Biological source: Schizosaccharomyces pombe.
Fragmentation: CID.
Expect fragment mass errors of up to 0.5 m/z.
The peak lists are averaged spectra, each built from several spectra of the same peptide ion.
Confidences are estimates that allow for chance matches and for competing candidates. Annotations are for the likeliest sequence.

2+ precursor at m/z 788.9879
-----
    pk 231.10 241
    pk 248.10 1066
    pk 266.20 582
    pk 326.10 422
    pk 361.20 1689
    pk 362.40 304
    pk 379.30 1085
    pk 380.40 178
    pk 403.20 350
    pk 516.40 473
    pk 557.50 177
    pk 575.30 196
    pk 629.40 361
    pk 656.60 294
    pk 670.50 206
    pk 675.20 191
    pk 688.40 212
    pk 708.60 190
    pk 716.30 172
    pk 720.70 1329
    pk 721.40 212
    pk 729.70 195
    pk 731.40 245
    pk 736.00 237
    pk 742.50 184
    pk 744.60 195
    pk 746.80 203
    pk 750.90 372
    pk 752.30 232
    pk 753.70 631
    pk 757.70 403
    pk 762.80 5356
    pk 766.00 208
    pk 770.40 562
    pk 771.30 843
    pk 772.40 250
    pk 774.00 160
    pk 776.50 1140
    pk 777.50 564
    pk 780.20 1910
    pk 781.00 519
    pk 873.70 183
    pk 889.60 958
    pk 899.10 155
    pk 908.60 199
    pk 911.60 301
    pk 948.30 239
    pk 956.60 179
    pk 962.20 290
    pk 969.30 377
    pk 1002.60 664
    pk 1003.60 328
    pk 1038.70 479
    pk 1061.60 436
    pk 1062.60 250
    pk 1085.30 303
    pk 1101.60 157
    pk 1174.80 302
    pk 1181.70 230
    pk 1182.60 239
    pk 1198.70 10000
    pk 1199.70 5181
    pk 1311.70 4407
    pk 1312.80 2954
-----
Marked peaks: 403.20 -> y3 +NNR; 516.40 -> y4 +L; 629.40 -> y5 +L; 776.50 -> y6 +F; 889.60 -> y7 +I; 1002.60 -> y8 +L; 1198.70 -> y10 +PV; 1311.70 -> y11 +L; 656.60 -> y11++; 720.70 -> y12++ +K; 266.20 -> b2 +HK; 379.30 -> b3 +L; 688.40 -> b6 +PVL; 1061.60 -> b9 +IFL; 1174.80 -> b10 +L; 1181.70 -> y10-NH3; 248.10 -> b2-H2O; 361.20 -> b3-H2O; 670.50 -> b6-H2O; 780.20 -> precursor-H2O++; 380.40 -> b3 iso1; 777.50 -> y6 iso1; 1003.60 -> y8 iso1; 1062.60 -> b9 iso1; 1199.70 -> y10 iso1; 1312.80 -> y11 iso1
Best candidate: HKLPVLIFLLNNR
ID confidence: 99%
Modifications: none
Monoisotopic mass: 1575.9613 Da
Intensity explained: 70%
Bonds covered: 9 of 12
Order taken from the database: P4-V5, N11-R13